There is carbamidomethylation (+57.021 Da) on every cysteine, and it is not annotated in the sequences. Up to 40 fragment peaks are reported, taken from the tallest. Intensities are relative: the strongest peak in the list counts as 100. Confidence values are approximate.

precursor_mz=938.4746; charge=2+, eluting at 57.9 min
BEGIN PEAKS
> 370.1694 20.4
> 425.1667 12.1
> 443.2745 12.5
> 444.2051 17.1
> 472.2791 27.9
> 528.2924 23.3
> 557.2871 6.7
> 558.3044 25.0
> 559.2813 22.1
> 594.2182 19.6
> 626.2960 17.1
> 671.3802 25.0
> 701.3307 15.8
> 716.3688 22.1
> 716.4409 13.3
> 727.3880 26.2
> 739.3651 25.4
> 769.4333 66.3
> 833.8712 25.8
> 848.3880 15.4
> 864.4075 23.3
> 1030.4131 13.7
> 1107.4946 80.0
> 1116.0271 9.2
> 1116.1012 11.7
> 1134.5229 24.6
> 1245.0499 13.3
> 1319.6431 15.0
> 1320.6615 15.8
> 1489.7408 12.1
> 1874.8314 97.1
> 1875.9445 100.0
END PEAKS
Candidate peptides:
1) ITN[Deamidated]GGILVYNENDPEVK (0.75)
Observed mass: 1874.935 Da
Ions assigned:
* 444.2051 = b5
* 472.2791 = y4
* 557.2871 = b6
* 701.3307 = y6
* 769.4333 = b8
* 1107.4946 = y9
* 1319.6431 = y11
* 1489.7408 = y13

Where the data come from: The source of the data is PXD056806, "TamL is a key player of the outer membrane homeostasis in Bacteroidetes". Species of origin: Flavobacterium johnsoniae. Sample details: medium: CYE medium. Proteins were digested with trypsin. The measurements were made on timsTOF Pro.